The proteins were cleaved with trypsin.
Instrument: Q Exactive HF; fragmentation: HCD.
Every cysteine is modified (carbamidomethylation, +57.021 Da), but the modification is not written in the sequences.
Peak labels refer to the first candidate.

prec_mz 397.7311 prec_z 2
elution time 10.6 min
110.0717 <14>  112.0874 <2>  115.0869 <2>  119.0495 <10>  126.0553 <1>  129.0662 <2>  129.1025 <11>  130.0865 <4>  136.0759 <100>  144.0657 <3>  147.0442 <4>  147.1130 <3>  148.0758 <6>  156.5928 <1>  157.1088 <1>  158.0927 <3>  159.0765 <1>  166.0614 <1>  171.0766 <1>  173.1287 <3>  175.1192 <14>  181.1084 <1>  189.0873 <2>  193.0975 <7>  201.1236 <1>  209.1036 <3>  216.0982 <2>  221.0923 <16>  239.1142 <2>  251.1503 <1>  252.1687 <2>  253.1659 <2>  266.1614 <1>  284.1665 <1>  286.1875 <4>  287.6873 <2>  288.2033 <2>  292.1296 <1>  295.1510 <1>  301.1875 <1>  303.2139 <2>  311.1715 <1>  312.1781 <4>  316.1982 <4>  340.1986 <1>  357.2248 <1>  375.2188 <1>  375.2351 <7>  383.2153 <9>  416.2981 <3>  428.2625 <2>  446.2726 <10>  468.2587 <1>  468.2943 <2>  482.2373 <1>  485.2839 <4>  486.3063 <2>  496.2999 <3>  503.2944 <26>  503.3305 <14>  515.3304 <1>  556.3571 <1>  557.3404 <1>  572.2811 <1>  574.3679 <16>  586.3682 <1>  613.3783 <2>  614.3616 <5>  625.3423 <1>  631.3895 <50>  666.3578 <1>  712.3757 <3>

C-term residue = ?
Lysine, i.e. K.

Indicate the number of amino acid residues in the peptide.
The peptide is 7 residues long.

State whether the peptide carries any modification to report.
No, there is none to report.

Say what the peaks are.
136.0759 Imm-Y
631.3895 y6
574.3679 y5
221.0923 b2
503.3305 y4
129.1025 y1-H2O
193.0975 a2
614.3616 y6-NH3
130.0865 y1-NH3
316.1982 y6++
286.1875 y2-NH3
416.2981 y3
147.1130 y1
173.1287 int SL-CO
216.0982 int GAS
112.0874 Imm-R-NH3
252.1687 y4++
129.0662 int GA
613.3783 y6-H2O
303.2139 y2
287.6873 y5++
428.2625 int ASLR
486.3063 y4-NH3
357.2248 int SLR
201.1236 int SL
557.3404 y5-NH3
292.1296 b3
556.3571 y5-H2O
159.0765 int AS

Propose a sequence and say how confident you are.
YGASLRK (prob. 0.99)
Probably co-isolated: DTHKSEIAHR [z=3] - y1 175.1192, y2 312.1781, y3 383.2153, b4 482.2373, y4 496.2999, y5 625.3423, y6 712.3757